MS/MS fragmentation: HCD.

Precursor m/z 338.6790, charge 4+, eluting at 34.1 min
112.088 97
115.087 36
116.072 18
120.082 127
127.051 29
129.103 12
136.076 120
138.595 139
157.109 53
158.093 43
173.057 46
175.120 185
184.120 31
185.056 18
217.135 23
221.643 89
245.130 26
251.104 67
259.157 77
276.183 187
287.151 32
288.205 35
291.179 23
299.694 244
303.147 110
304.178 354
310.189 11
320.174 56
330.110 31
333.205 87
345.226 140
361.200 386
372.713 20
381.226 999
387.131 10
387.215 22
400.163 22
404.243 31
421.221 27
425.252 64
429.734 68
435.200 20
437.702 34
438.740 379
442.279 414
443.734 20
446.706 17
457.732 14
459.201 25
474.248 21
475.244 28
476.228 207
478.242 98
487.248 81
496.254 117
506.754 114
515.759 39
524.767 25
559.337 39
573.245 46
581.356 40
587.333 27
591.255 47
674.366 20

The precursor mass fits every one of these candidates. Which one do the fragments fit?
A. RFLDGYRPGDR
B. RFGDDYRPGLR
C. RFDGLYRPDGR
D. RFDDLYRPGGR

B - RFGDDYRPGLR. The number of matched b and y ions is 3 for A, 14 for B, 5 for C and 3 for D.

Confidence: 99%
Peak assignments:
* 112.088 = Imm-R-17
* 120.082 = Imm-F
* 136.076 = Imm-Y
* 157.109 = y1-18
* 158.093 = y1-17
* 173.057 = int GD
* 175.120 = y1
* 221.643 = y4(2+)
* 276.183 = a2
* 287.151 = b2-17
* 288.205 = y2
* 291.179 = y5-17(2+)
* 299.694 = y5(2+)
* 304.178 = b2
* 320.174 = int YR
* 333.205 = a3
* 345.226 = y3
* 361.200 = b3
* 372.713 = y6-17(2+)
* 381.226 = y6(2+)
* 425.252 = y4-17
* 429.734 = y7-18(2+)
* 435.200 = int DYR
* 438.740 = y7(2+)
* 442.279 = y4
* 446.706 = b7-18(2+)
* 459.201 = b4-17
* 474.248 = int YRPG
* 476.228 = b4
* 487.248 = y8-18(2+)
* 496.254 = y8(2+)
* 515.759 = y9-18(2+)
* 524.767 = y9(2+)
* 573.245 = b5-18
* 581.356 = y5-17
* 591.255 = b5